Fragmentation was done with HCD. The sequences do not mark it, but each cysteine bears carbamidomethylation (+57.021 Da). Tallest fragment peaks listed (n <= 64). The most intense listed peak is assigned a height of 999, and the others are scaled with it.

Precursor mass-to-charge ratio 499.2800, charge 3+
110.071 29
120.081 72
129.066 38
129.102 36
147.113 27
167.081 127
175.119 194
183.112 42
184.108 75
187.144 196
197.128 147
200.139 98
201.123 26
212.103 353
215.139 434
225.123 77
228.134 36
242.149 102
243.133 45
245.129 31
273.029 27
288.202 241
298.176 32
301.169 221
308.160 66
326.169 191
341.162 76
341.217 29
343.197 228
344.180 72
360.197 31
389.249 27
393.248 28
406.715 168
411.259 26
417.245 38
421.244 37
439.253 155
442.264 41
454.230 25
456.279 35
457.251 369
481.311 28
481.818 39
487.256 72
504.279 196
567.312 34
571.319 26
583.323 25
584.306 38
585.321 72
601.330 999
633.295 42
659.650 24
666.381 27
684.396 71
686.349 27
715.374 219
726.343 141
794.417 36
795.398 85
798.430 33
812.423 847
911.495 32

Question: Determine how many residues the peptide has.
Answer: Residue count: 13.

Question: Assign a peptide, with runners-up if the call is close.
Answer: EITLQVPNPSELR (90%)

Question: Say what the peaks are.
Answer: 175.119 is y1 | 288.202 is y2 | 417.245 is y3 | 504.279 is y4 | 601.330 is y5 | 301.169 is y5^2 | 715.374 is y6 | 812.423 is y7 | 406.715 is y7^2 | 911.495 is y8 | 243.133 is b2 | 344.180 is b3 | 585.321 is b5 | 684.396 is b6 | 487.256 is y4-NH3 | 583.323 is y5-H2O | 584.306 is y5-NH3 | 794.417 is y7-H2O | 795.398 is y7-NH3 | 225.123 is b2-H2O | 326.169 is b3-H2O | 439.253 is b4-H2O | 567.312 is b5-H2O | 666.381 is b6-H2O | 215.139 is a2 | 184.108 is PN-CO internal | 197.128 is VP internal | 200.139 is QV-CO internal | 212.103 is PN internal | 228.134 is QV internal | 242.149 is LQ internal | 341.217 is LQV internal | 343.197 is TLQ internal | 442.264 is TLQV internal | 456.279 is ITLQ internal

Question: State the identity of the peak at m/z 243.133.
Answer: m/z 243.133: b2, the first 2 residues (EI), charge 1+.